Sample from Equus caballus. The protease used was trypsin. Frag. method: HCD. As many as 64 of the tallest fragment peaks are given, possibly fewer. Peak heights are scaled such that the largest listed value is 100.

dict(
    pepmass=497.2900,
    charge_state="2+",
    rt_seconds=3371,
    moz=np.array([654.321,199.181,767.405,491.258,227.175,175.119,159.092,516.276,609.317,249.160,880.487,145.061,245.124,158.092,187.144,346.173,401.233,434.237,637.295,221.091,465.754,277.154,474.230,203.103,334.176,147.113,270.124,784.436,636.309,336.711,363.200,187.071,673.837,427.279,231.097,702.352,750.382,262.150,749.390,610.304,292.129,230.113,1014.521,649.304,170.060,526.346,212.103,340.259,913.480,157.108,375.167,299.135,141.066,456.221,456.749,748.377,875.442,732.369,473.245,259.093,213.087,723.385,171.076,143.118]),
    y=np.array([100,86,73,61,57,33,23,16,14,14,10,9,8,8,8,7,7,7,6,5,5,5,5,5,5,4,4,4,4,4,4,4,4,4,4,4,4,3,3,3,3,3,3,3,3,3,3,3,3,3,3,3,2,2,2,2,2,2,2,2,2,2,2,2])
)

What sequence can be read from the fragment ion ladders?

Precursor m/z 497.2900, charge 2+, neutral mass 992.565 Da.

y ladder, read from the C-terminal end, beginning with water plus a proton (19.018):
y1 175.119: +156.101 = R
y2 262.150: +87.031 = S
y ion 491.258: +229.108 = tentatively Q + T, order unknown
y ion 654.321: +163.063 = Y
y ion 767.405: +113.084 = L/I
y ion 880.487: +113.082 = L/I
Difference between MH+ and the last y ion: 113.09 = L/I

Start at 1.007 (a proton) and follow the b series from the N-terminus:
b2 227.175: +226.168 = a gap consistent with L/I + L/I
b3 340.259: +113.084 = L/I

Combined: LLLY<gap 229.108>SR. These steps give only the mass of each gap. L = Leu or Ile.

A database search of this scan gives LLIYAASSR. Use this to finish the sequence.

229.108 = AAS (calculated 229.106)
Total: 992.565 Da calculated, 992.565 Da from the precursor.

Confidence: 99%
Peaks accounted for:
* 175.119 = y(1)
* 262.150 = y(2)
* 491.258 = y(5)
* 654.321 = y(6)
* 767.405 = y(7)
* 880.487 = y(8)
* 227.175 = b(2)
* 340.259 = b(3)
* 157.108 = y(1)-H2O
* 158.092 = y(1)-NH3
* 245.124 = y(2)-NH3
* 473.245 = y(5)-H2O
* 474.230 = y(5)-NH3
* 636.309 = y(6)-H2O
* 637.295 = y(6)-NH3
* 749.390 = y(7)-H2O
* 750.382 = y(7)-NH3
* 199.181 = a(2)
* 212.103 = int AAS-H2O
* 230.113 = int AAS
* 249.160 = int IY-CO
* 277.154 = int IY